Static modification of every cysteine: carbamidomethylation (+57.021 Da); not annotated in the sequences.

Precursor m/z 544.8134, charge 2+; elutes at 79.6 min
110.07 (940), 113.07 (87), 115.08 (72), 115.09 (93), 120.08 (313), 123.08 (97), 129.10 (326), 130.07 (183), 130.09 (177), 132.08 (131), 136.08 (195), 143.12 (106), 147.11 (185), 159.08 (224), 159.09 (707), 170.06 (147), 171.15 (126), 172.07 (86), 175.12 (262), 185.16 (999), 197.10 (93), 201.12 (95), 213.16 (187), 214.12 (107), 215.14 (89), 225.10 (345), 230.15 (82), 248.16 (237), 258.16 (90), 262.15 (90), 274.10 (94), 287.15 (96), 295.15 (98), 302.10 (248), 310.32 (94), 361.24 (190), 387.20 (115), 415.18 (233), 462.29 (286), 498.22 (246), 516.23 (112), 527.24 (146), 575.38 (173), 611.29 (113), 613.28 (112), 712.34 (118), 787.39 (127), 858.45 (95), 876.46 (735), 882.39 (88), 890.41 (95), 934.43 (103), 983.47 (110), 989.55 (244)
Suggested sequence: unknown
Neutral mass: 1087.612 Da

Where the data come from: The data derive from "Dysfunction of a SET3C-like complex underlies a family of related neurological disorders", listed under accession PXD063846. The sample was obtained from Mus musculus. The sample: strain: Flp-In T-REx 293; material: cells; genotype: TBLR1 knockout; treatment: bait: wild-type TBLR1-mCherry. Protease for the digest: trypsin. These are HCD spectra.